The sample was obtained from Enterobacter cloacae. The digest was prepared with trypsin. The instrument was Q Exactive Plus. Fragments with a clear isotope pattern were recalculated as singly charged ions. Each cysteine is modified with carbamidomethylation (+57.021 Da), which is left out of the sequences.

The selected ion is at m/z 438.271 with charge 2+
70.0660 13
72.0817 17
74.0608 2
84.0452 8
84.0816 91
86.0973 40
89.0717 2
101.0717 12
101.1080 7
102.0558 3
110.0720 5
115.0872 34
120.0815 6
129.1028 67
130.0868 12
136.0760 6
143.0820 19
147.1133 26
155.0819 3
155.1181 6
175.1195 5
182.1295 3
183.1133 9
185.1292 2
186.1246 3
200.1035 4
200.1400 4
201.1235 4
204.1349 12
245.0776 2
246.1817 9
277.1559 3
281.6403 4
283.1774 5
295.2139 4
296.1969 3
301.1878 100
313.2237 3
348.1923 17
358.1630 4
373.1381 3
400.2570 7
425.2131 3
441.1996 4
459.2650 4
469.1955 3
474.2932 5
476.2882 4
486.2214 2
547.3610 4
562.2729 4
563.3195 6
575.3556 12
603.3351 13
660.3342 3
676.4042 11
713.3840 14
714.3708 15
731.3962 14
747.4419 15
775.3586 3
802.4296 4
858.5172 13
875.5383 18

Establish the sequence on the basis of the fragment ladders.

Precursor record: m/z 438.271 | charge 2+ | neutral mass 874.527 Da.

y ladder, starting at 19.018 for water plus a proton, read from the C-terminus:
y1 147.1133: +128.0955 = K
y2 204.1349: +57.0216 = G
y3 301.1878: +97.0529 = P
y4 400.2570: +99.0692 = V
y5 563.3195: +163.0625 = Y
y6 676.4042: +113.0847 = L/I
y7 747.4419: +71.0377 = A
Delta mass, final y ion to intact peptide (MH+): 128.09 = K

The b ladder begins at 1.007 (a proton) and is read from the N-terminus:
b2 200.1400: +199.1327 = a gap, perhaps A + K
b3 313.2237: +113.0837 = L/I
b4 476.2882: +163.0645 = Y
b5 575.3556: +99.0674 = V
What remains between the final b ion and the whole peptide (MH+, less water)? 282.17 = residues left unassigned

Match = KAIYVPGK, mass (calc.) = 874.528 Da. These steps cannot tell L from I.

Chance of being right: 99%
Peaks accounted for: 147.1133 y1, 204.1349 y2, 301.1878 y3, 400.2570 y4, 563.3195 y5, 676.4042 y6, 747.4419 y7, 200.1400 b2, 313.2237 b3, 476.2882 b4, 575.3556 b5, 129.1028 y1-H2O, 130.0868 y1-NH3, 186.1246 y2-H2O, 283.1774 y3-H2O, 182.1295 b2-H2O, 183.1133 b2-NH3, 295.2139 b3-H2O, 296.1969 b3-NH3, 459.2650 b4-NH3, 101.1080 a1, 547.3610 a5, 875.5383 precursor, 155.0819 int PG, 185.1292 int AI, 277.1559 int IY, 348.1923 int AIY, 70.0660 immonium P, 72.0817 immonium V, 84.0816 immonium K-NH3, 86.0973 immonium L/I, 136.0760 immonium Y